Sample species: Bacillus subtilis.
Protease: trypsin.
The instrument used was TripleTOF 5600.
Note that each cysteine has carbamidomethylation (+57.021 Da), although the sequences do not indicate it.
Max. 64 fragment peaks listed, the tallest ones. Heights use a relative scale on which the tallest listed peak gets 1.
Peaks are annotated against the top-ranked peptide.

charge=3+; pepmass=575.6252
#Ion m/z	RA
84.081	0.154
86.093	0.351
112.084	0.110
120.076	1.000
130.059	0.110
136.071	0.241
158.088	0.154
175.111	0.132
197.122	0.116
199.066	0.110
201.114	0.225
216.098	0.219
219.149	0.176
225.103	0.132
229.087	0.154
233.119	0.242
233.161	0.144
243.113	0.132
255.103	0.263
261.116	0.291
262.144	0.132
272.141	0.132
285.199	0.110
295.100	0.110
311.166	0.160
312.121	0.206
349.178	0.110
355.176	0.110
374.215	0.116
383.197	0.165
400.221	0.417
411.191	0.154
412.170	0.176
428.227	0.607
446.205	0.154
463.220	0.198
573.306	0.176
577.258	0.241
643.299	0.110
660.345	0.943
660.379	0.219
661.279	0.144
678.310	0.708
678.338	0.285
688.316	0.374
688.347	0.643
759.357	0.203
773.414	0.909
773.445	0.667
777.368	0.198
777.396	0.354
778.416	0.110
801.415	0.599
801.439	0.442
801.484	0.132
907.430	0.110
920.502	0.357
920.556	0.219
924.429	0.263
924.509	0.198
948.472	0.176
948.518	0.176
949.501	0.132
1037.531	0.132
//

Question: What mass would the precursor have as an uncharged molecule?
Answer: 1723.854 Da, where the mass equals 3 times (m/z − 1.00728).

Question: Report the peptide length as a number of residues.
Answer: 15 residues long.

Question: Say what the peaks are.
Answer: 262.144 is y2, 349.178 is y3, 463.220 is y4, 577.258 is y5, 678.310 is y6, 777.396 is y7, 924.429 is y8, 1037.531 is y9, 428.227 is b4, 688.347 is b6, 801.415 is b7, 948.472 is b8, 158.088 is y1-NH3, 446.205 is y4-NH3, 661.279 is y6-NH3, 759.357 is y7-H2O, 907.430 is y8-NH3, 255.103 is b2-NH3, 411.191 is b4-NH3, 86.093 is L/I immonium

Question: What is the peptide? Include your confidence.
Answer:
1. DRGVPYLFVTNNSSR (prob. 99%)

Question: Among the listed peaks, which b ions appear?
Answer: b4, b6, b7 and b8.

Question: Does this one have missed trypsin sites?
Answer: 1 in total, after R2.

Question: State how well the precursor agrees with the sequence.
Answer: Since the calculated m/z is 575.6287, the error works out to -6.0 ppm.

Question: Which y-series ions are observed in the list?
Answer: y2, y3, y4, y5, y6, y7, y8 and y9.